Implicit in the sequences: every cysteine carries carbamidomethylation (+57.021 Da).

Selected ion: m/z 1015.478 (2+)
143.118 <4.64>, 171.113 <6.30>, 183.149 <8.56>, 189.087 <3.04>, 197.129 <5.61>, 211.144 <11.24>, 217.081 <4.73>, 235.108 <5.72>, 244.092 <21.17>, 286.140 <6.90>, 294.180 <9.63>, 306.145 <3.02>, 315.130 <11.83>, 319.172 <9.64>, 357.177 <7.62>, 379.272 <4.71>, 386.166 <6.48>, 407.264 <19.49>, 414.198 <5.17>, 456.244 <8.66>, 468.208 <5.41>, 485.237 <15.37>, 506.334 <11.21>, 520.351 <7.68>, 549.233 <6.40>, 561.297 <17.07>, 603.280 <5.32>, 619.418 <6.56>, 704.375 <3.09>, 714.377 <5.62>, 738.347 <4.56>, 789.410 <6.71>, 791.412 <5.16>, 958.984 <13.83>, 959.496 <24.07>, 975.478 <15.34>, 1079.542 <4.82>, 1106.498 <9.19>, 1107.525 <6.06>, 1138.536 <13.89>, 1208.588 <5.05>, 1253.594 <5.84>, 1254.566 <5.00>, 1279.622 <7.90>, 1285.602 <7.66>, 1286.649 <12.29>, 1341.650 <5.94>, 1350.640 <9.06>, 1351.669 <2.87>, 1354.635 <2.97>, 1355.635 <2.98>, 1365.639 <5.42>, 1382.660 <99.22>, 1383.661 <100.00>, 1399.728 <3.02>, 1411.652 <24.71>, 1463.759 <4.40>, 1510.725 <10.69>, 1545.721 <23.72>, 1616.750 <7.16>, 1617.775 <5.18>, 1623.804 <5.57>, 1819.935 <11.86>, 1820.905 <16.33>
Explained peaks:
ion	m/z
y_3 +SGR	319.172
y_5 +LE	561.297
y_7 +LD	789.410
y_9 +GE	975.478
y_10 +Y	1138.536
y_11 +F	1285.602
y_12 +P	1382.660
y_13 +Y	1545.721
y_14 +A	1616.750
b_2 +AV	171.113
b_3 +D	286.140
b_4 +Q	414.198
b_5 +A	485.237
b_12	1354.635
y_12-NH3	1365.639
b_5-NH3	468.208
a_2	143.118
int(DQA)	315.130
b_12 iso1	1355.635
y_12 iso1	1383.661
Match: AVDQAYPFYGELDLESGR [high]
Formula: C91H132N22O31
Calculated monoisotopic mass: 2028.9429 Da
Bond coverage: 12 of 17
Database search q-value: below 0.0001

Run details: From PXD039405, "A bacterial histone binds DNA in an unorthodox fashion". The proteins underwent trypsin digestion. For these spectra the fragmentation method was HCD.